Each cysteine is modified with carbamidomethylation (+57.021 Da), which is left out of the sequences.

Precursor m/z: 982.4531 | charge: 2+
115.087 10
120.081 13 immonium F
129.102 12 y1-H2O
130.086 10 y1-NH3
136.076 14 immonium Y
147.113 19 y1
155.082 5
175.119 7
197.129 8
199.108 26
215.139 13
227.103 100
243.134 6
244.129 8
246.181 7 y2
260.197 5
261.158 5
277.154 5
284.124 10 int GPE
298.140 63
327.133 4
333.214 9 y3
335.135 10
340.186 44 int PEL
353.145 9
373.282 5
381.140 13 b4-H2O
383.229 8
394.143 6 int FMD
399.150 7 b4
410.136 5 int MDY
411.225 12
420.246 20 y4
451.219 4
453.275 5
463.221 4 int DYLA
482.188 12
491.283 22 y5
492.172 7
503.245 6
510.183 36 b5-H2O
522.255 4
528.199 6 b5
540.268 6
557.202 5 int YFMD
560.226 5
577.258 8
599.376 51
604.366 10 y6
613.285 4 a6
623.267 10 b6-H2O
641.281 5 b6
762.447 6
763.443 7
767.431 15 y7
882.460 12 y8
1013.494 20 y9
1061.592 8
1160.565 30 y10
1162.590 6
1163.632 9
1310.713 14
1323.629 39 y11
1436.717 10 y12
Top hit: EN(+0.98)GPELYFMDYLASSVK
How sure: 0.95
Mods: deamidation on N2
Molecular formula: C89H130N18O30S
Calculated monoisotopic mass: 1962.8921 Da
Precursor error: -0.2 ppm
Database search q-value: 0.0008
Order not shown by the fragments: E1-P4

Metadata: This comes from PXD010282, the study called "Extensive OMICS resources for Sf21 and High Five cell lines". Species in the dataset: Spodoptera frugiperda and Trichoplusia ni. Sample conditions: strain: Sf21; material: cells; extract: tryptic peptides, high pH reversed-phase prefractionated; method: MaxQuant Andromeda peak list, HCD FTMS. The sample was digested using trypsin. Charge deconvolution was applied to those fragments whose charge was readable.